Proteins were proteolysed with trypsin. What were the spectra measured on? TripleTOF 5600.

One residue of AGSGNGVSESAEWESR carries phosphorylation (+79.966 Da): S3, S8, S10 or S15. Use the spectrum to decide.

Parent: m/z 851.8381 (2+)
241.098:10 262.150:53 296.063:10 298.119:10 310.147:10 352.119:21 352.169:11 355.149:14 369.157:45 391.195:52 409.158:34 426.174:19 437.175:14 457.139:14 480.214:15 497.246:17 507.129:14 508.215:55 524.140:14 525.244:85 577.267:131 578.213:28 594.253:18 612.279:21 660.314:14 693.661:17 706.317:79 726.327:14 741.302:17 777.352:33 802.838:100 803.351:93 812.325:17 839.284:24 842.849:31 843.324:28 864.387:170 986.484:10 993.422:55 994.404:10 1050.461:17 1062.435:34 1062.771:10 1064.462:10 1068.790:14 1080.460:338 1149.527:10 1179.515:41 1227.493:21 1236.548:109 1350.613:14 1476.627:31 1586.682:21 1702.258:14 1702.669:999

Answer: S3 (AGS[Phospho]GNGVSESAEWESR). For y9 at 1080.460, y10 at 1179.515 and y11 at 1236.548, S3 gives a match and placement on S8 gives none. On the basis of y7 at 864.387, y9 at 1080.460 and y11 at 1236.548, the site that fits is S3, not S10. Modification at S3 explains y4 at 577.267, y7 at 864.387 and y9 at 1080.460; modification at S15 does not.

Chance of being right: 0.99
Fragment annotation: precursor at 1702.669, y9 at 1080.460, y7 at 864.387, y4 at 577.267, y11 at 1236.548, precursor-H3PO4^2+ at 802.838, b7-H3PO4 at 525.244, y5 at 706.317, y8 at 993.422, y2 at 262.150, y3 at 391.195, b5-H3PO4 at 369.157, y10 at 1179.515, y9-H2O at 1062.435, y6 at 777.352, y14-H3PO4 at 1476.627, precursor-H2O^2+ at 842.849, precursor-NH3^2+ at 843.324, b9 at 839.284, b8-H3PO4 at 612.279, b6-H3PO4 at 426.174, b9-H3PO4 at 741.302, b6-NH3 at 507.129, b6 at 524.140, y12 at 1350.613, b3 at 296.063